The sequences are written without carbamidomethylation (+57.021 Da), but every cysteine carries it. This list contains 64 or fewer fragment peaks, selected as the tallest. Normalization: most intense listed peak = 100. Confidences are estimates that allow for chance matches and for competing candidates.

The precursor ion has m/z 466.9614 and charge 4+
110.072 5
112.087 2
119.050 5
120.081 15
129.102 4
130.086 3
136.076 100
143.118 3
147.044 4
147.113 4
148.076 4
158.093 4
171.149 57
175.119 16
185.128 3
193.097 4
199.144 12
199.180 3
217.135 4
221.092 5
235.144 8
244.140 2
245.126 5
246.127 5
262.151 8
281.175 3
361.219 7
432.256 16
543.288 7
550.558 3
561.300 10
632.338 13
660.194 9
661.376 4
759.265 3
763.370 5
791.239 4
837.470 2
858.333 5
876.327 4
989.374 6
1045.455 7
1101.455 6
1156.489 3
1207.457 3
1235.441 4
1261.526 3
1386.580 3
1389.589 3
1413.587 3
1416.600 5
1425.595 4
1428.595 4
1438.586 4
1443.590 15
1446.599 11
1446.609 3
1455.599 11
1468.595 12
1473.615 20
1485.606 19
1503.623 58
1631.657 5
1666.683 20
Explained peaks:
175.119 y1
262.151 y2
361.219 y3
432.256 y4
561.300 y5
632.338 y6
763.370 y7
1261.526 y11
1389.589 y13
1446.599 y14
1503.623 y15
1666.683 y16
199.144 b2
858.333 b9
989.374 b10
158.093 y1-NH3
244.140 y2-H2O
245.126 y2-NH3
543.288 y5-H2O
1156.489 y10-H2O
1428.595 y14-H2O
1485.606 y15-H2O
171.149 a2
193.097 int(YG-CO)
221.092 int(YG)
112.087 imm(R-NH3)
136.076 imm(Y)
Putative peptide: VVYGGGASEMLMAEAVSR plus a calcium ion in place of two protons (+37.947 Da), site not determined
Reliability: fairly high, 90%
Lower-ranked matches: nothing close
Species: Spodoptera frugiperda

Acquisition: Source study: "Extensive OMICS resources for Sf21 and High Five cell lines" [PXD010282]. Species in the dataset: Spodoptera frugiperda and Trichoplusia ni. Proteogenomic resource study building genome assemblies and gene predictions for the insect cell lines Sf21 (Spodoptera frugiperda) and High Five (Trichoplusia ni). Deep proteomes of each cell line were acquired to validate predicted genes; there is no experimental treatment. Recorded for this sample: strain: Sf21; material: cells; extract: tryptic peptides, high pH reversed-phase prefractionated; method: MaxQuant Andromeda peak list, HCD FTMS. Protease: trypsin. Note that fragments of known charge are reported as if singly charged.